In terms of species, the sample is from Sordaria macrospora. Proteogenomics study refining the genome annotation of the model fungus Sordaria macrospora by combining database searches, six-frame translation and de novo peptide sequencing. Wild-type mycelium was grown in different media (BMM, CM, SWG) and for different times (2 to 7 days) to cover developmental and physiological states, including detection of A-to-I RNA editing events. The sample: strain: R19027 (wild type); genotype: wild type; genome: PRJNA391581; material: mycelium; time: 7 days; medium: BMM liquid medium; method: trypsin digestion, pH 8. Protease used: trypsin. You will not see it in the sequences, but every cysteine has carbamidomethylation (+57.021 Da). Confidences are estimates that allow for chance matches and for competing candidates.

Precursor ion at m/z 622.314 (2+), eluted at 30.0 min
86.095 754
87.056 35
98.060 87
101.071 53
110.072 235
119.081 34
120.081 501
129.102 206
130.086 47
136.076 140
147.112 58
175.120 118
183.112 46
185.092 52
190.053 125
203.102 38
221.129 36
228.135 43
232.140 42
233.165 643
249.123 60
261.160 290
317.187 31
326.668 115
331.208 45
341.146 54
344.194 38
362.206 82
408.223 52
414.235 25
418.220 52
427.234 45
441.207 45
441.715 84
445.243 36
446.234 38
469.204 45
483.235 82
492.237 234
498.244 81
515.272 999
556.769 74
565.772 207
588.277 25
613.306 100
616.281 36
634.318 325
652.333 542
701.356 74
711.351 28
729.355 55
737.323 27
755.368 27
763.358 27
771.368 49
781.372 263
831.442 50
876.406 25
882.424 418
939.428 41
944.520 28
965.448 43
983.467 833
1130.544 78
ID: LFTTEHPGWR (0.99)
Chemical formula: C58H82N16O15
Intensity explained: 79%
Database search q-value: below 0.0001
Protein match: Uncharacterized protein (SMACR_05922, A0A8S9A0C2)
Protein positions: 589-598
Protein's organism: Sordaria macrospora
Observed mass: 1242.613 Da
Ion assignments: 86.095 is imm(L/I), 110.072 is imm(H), 120.081 is imm(F), 175.120 is y1, 185.092 is internal TT-H2O, 203.102 is internal TT, 221.129 is internal FT-CO, 233.165 is a2, 249.123 is internal FT, 261.160 is b2, 326.668 is y5^2+, 344.194 is b3-H2O, 362.206 is b3, 418.220 is y3, 441.715 is y7^2+, 445.243 is b4-H2O, 469.204 is internal TTEH, 483.235 is y8-H2O^2+, 492.237 is y8^2+, 498.244 is y4-NH3, 515.272 is y4, 556.769 is y9-H2O^2+, 565.772 is y9^2+, 613.306 is prec-H2O^2+, 652.333 is y5, 711.351 is b6-H2O, 729.355 is b6, 763.358 is y6-H2O, 781.372 is y6, 882.424 is y7, 965.448 is y8-H2O, 983.467 is y8, 1130.544 is y9